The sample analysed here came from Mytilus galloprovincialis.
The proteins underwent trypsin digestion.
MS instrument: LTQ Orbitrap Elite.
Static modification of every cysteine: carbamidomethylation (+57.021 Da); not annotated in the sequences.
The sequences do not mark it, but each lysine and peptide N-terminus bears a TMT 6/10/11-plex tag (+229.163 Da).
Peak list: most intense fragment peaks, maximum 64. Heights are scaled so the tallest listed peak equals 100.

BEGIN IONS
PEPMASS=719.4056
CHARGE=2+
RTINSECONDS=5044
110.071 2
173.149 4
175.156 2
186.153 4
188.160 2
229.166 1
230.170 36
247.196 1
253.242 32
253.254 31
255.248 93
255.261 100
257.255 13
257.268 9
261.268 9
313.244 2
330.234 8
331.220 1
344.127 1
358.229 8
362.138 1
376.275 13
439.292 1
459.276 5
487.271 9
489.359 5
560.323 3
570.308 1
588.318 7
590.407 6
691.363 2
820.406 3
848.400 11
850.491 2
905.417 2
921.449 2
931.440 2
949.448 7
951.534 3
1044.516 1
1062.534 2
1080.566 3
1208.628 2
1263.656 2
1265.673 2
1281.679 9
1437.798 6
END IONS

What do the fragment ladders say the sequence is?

The precursor ion at m/z 719.4056 carries charge 2+, so its neutral mass is 1436.797 Da.

Starting from water plus a proton (19.018), the y series reads from the C-terminus:
y1 376.275: +357.257 = K(+229.16)
y2 489.359: +113.084 = L/I
y3 590.407: +101.048 = T
y5 850.491: +260.084 = a gap consistent with E + M
y6 951.534: +101.043 = T
Gap between the last y ion and the whole peptide (MH+): 486.27 = a gap consistent with A + W, or E + Q, after taking off the terminal +229.16

Stepping through the b ions from the N-terminus, beginning from a proton (1.007):
b1 358.229: +357.222 = Q with the terminal +229.16
b2 487.271: +129.042 = E
b3 588.318: +101.047 = T
b5 848.400: +260.082 = a gap consistent with E + M
b6 949.448: +101.048 = T
b7 1062.534: +113.086 = L/I
Step from the last b ion to MH+ less water: 357.26 = K(+229.16)

Result: QET(260.082 Da)TLK, incomplete where a mass is shown. Mass does not tell L from I, so L stands for either.

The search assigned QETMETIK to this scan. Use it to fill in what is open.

260.082 = ME (calculated 260.083)
Calculated mass 1436.795 Da; observed 1436.797 Da.

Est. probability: 99%
Labelled peaks:
m/z 376.275: y1
m/z 489.359: y2
m/z 590.407: y3
m/z 850.491: y5
m/z 951.534: y6
m/z 358.229: b1
m/z 487.271: b2
m/z 588.318: b3
m/z 848.400: b5
m/z 949.448: b6
m/z 1062.534: b7
m/z 570.308: b3-H2O
m/z 931.440: b6-H2O
m/z 1044.516: b7-H2O
m/z 330.234: a1
m/z 459.276: a2
m/z 560.323: a3
m/z 820.406: a5
m/z 921.449: a6
m/z 1437.798: precursor
m/z 344.127: int ETM-H2O
m/z 362.138: int ETM
m/z 230.170: intact tag